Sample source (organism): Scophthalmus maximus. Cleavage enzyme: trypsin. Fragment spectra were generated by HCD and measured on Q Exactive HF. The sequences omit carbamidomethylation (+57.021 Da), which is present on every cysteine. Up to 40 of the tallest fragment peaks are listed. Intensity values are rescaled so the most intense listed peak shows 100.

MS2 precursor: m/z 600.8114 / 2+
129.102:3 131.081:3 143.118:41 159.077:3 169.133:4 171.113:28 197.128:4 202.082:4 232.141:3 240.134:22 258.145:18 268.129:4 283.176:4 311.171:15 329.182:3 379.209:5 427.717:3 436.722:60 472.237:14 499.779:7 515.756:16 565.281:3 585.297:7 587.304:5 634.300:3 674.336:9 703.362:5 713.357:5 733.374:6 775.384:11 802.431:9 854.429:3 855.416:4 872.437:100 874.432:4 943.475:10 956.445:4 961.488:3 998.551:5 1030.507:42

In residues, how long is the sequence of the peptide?
Residues: 12.

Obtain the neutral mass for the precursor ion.
Applying (m/z − 1.00728) × 2 yields 1199.608 Da.

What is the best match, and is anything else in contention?
AVSAPTSAHFGR
Probability correct: 99%
Could also be: none in contention

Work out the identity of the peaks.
{"131.08": "SA-CO internal", "143.12": "a2", "159.08": "SA internal", "171.11": "b2", "232.14": "y2", "240.13": "b3-H2O", "258.15": "b3", "311.17": "b4-H2O", "329.18": "b4", "379.21": "y3", "427.72": "y8-H2O^2", "436.72": "y8^2", "472.24": "y9^2", "515.76": "y10^2", "587.30": "y5", "674.34": "y6", "775.38": "y7", "854.43": "y8-H2O", "855.42": "y8-NH3", "872.44": "y8", "943.48": "y9", "1030.51": "y10"}

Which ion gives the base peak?
The ion at m/z 872.437 is y8, corresponding to the last 8 residues (PTSAHFGR), charge 1+.

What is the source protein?
Soluble scavenger receptor cysteine-rich domain-containing protein SSC5D (SMAX5B_008157, A0A2U9CTD0), residues 1118 to 1129 (other genes whose proteins hold it: 1).

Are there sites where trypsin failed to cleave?
None.